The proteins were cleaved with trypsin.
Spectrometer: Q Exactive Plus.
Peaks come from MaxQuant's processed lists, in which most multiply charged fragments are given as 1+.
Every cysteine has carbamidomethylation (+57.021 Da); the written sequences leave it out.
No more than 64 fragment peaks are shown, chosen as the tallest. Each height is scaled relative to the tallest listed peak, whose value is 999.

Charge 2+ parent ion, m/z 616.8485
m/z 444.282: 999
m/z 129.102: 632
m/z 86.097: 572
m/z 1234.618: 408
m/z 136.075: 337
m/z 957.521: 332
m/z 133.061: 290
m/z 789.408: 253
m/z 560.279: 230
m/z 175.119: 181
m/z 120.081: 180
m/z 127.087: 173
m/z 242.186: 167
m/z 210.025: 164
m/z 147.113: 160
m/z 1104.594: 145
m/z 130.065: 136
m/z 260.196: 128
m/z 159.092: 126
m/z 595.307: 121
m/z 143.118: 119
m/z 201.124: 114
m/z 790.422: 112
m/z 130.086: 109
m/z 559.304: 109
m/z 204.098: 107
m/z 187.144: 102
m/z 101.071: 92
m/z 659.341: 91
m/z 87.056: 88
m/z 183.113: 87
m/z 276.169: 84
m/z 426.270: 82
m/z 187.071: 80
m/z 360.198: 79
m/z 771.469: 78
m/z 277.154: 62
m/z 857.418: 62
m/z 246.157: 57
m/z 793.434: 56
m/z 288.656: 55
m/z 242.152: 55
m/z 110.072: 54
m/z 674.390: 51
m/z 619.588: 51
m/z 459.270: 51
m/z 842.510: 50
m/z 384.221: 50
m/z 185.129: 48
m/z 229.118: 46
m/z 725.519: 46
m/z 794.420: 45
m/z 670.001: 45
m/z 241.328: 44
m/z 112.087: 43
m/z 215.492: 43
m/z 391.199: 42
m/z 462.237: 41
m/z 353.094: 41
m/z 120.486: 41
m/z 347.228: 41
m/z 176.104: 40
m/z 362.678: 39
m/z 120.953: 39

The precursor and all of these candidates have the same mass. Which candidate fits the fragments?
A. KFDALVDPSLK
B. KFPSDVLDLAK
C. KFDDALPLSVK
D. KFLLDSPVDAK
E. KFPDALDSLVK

A

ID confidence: very strong, 99%
Ion assignments:
* 444.282 = y4
* 129.102 = y1-H2O
* 86.097 = imm(L/I)
* 957.521 = y9
* 789.408 = b7
* 120.081 = imm(F)
* 242.186 = y2-H2O
* 147.113 = y1
* 1104.594 = y10
* 260.196 = y2
* 201.124 = internal-SL
* 130.086 = y1-NH3
* 559.304 = y5
* 183.113 = internal-SL-H2O
* 276.169 = b2
* 426.270 = y4-H2O
* 187.071 = internal-DA
* 771.469 = y7
* 674.390 = b6
* 842.510 = y8
* 185.129 = internal-AL
* 391.199 = b3
* 462.237 = b4
* 347.228 = y3